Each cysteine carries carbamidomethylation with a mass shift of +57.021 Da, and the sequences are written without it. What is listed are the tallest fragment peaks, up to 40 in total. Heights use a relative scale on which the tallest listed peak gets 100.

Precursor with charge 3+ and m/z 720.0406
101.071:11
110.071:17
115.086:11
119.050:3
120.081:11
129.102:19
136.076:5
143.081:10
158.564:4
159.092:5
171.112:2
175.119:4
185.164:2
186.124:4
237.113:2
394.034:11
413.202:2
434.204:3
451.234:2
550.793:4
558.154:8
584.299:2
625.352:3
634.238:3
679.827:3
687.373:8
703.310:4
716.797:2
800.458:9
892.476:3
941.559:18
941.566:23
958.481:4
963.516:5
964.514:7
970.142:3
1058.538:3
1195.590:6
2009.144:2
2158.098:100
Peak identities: 175.119 y1 +R, 687.373 y6, 800.458 y7 +I, 963.516 y8 +Y, 550.793 y9^2+ +H, 1058.538 b10, 1195.590 b11 +H, 679.827 b12^2+ +Y, 2158.098 prec, 101.071 imm Q, 110.071 imm H, 136.076 imm Y
Likeliest peptide: SANCLKAEAIHYIGDLVQR, probability 90%
Mods: only the fixed ones; Chemical formula: C93H152N28O29S; Calculated monoisotopic mass: 2157.1001 Da; Precursor mass error: -0.0 ppm; Share of listed intensity explained: 50%; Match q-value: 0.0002; From protein: DNA-directed RNA polymerase subunit alpha (rpoA, P0A7Z6); Position in protein: 266-284; Organism: Escherichia coli; Neutral mass: 2157.100 Da; Stretches of unproven order: S1-I10, G14-Q18

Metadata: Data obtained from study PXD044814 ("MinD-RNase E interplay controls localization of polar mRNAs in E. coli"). Sample origin: Escherichia coli. The study asks which proteins localize E. coli mRNAs to the cell poles. Polar transcripts tagged with MS2 binding sites, or an untagged binding-site control, were expressed in a minicell-producing strain. Proteins bound to MS2-GFP were pulled down from purified minicells with anti-GFP and identified by LC-MS/MS. Conditions of this sample: strain: chi1488 (minicell-producing); material: minicells (cell poles); extract: anti-GFP pull-down of MS2-GFP-bound RNA, on-bead tryptic digest. Digestion: trypsin. Spectra were acquired on Q Exactive Plus. These are deconvoluted peaks, so an ion of higher charge, the precursor included, can appear at its 1+ m/z.